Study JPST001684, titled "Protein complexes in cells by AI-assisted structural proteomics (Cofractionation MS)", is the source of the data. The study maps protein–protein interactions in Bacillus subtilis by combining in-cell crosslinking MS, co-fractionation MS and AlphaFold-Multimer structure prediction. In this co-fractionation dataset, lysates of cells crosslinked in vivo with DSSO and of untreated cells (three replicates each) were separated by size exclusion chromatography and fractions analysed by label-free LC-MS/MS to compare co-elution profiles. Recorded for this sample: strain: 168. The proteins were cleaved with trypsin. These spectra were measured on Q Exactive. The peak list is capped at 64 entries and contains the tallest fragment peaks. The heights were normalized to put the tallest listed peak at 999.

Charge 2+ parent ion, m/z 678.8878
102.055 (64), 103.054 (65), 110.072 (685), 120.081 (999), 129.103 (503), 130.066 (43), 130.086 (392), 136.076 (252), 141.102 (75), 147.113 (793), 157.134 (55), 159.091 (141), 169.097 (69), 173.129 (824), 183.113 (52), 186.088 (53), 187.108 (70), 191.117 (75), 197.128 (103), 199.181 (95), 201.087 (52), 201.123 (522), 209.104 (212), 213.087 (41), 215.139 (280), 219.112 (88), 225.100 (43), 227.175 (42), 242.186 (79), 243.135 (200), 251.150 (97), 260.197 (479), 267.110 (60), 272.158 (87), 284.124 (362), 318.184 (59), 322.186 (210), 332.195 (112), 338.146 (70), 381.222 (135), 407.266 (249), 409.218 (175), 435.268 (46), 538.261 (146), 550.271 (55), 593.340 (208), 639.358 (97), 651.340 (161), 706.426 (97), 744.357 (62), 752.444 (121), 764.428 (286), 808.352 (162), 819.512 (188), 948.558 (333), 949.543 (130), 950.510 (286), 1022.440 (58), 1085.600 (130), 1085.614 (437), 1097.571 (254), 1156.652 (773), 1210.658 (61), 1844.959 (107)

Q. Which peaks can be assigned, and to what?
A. {"y1 +K": 147.113, "y2 +L": 260.197, "y3 +F": 407.266, "y4 +W": 593.340, "y5 +L": 706.426, "y6 +L": 819.512, "y7 +E": 948.558, "y8 +H": 1085.614, "y9 +A": 1156.652, "b2 +SI": 201.123, "b3 +A": 272.158, "b4 +H": 409.218, "b5 +E": 538.261, "b6 +L": 651.340, "b7 +L": 764.428, "b8 +W": 950.510, "b9 +F": 1097.571, "b10 +L": 1210.658, "y1-H2O": 129.103, "y1-NH3": 130.086, "y2-H2O": 242.186, "b2-H2O": 183.113, "a2": 173.129, "a4": 381.222, "int LL-CO": 199.181, "int AH": 209.104, "int EL-CO": 215.139, "int LL": 227.175, "int EL": 243.135, "int HE": 267.110, "int IAH": 322.186, "int AHE": 338.146, "imm(E)": 102.055, "imm(H)": 110.072, "imm(F)": 120.081, "imm(W)": 159.091}

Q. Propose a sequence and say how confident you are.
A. SIAHELLWFLK (99%)

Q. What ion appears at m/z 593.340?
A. m/z 593.340 is identified as y4, representing the last 4 residues (WFLK), charge 1+.

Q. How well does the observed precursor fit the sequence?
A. Compared with the calculated m/z (678.8874), the error amounts to +0.7 ppm.

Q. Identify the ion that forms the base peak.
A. m/z 120.081 = imm(F); the immonium ion of phenylalanine.